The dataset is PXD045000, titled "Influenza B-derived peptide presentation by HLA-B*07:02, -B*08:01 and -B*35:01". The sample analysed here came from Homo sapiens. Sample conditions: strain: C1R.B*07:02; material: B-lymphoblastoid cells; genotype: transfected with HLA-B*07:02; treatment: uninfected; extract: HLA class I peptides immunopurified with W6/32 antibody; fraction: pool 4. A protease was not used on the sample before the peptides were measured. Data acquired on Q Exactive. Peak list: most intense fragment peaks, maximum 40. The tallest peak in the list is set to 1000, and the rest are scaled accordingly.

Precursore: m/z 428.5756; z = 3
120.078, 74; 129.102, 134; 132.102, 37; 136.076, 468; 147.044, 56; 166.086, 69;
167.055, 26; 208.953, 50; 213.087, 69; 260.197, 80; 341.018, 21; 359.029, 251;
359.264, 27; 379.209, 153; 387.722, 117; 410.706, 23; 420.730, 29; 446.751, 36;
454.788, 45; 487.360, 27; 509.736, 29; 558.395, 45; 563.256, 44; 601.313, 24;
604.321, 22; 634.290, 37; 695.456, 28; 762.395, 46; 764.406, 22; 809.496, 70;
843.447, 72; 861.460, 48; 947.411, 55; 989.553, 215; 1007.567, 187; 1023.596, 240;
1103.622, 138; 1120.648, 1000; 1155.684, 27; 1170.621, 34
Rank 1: YPDVNHAKVKL [0.99]
Chemical formula: C59H94N16O16
Calculated mass: 1282.7034 Da
Mass error: +1.2 ppm
Share of listed intensity explained: 56%
Bond coverage: 10 of 10
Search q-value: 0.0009
Protein's organism: Homo sapiens
Neutral mass: 1282.705 Da
Peaks accounted for:
  1120.648 y10
  136.076 imm Y
  1023.596 y9
  1103.622 y10-NH3
  260.197 y2
  809.496 y7
  213.087 internal PD
  454.788 y8 2+
  558.395 y5
  563.256 internal PDVNH
  132.102 y1
  634.290 internal PDVNHA
  695.456 y6
  487.360 y4
  359.264 y3